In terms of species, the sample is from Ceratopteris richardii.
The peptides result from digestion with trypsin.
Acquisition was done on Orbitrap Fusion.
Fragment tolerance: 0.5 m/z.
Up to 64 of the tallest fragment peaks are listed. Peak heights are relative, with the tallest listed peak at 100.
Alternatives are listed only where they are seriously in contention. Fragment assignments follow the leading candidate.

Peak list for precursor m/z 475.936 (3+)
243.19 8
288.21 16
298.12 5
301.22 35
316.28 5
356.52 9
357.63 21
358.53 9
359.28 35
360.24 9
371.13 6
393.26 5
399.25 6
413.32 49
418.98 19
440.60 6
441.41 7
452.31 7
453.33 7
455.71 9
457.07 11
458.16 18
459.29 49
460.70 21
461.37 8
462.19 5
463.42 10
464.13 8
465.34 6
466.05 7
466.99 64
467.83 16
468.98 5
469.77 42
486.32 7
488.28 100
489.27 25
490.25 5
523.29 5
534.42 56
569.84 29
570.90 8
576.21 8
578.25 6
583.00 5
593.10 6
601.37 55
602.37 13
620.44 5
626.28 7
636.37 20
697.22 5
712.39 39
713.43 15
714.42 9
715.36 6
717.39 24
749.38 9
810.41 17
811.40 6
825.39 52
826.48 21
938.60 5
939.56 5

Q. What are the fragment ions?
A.
288.21  y_2
301.22  y_5 2+
357.63  y_6 2+
359.28  y_3
360.24  y_3 isotope
413.32  b_7 2+
469.77  b_8 2+
486.32  b_4
488.28  y_4
489.27  y_4 isotope
534.42  b_9 2+
569.84  b_10 2+
601.37  y_5
602.37  y_5 isotope
626.28  b_11 2+
712.39  b_6
713.43  b_6 isotope
825.39  b_7
826.48  b_7 isotope
938.60  b_8

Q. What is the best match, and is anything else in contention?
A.
#1 KIEDPELLEAIR, 99%

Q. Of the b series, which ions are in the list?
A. b4, b6, b7, b8, b9, b10 and b11.